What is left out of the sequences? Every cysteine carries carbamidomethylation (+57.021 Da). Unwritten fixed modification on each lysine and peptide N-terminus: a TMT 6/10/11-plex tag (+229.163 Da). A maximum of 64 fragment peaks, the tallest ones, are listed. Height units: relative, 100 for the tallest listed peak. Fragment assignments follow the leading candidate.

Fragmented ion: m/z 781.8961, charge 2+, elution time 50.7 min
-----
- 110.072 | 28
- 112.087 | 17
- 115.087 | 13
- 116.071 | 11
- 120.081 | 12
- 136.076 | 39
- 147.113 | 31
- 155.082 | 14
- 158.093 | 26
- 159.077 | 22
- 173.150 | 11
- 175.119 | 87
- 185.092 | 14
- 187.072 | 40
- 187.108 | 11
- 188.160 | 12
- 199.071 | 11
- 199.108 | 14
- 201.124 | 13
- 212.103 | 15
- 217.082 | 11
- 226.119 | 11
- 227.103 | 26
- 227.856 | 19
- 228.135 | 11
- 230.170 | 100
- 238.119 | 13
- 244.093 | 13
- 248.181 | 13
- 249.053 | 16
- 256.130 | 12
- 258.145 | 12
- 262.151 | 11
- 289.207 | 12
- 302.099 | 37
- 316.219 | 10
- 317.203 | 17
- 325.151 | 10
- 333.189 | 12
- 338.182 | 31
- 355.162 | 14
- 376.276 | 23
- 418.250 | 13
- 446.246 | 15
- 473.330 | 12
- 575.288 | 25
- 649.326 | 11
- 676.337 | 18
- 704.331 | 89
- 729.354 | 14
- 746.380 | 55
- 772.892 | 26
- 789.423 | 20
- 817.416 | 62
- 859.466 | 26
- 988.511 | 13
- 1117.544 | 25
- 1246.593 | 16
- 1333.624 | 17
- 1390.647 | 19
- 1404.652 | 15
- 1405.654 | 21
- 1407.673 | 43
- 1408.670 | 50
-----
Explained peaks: 175.119 (y1 +R), 262.151 (y2 +S), 333.189 (y3 +A), 649.326 (y7), 746.380 (y8 +P), 859.466 (y9 +L), 988.511 (y10 +E), 1117.544 (y11 +E), 1246.593 (y12 +E), 317.203 (b1 +S), 446.246 (b2 +E), 575.288 (b3 +E), 704.331 (b4 +E), 817.416 (b5 +L), 158.093 (y1-NH3), 729.354 (y8-NH3), 289.207 (a1), 418.250 (a2), 676.337 (a4), 789.423 (a5), 772.892 (precursor-H2O^2+), 238.119 (int PGT-H2O), 256.130 (int PGT), 112.087 (Imm-R-NH3), 230.170 (intact tag)
Top hit: SEEELPGTSAASR, very high
Mods: only the fixed ones
Chemical formula: C61[13C]4H108N17[15N]O26
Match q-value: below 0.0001
Precursor neutral mass: 1561.778 Da
Order not fixed by the main ion series: G7-A10

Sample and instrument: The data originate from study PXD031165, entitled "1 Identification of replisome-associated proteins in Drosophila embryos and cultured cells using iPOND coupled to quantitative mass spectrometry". Organism(s): Drosophila melanogaster. Sample details: extract: iPOND streptavidin pull-down of EdU-labelled nascent chromatin; multiplexed conditions: EdU pulse and thymidine chase replicates. The protease used was trypsin. Fragmentation used: HCD.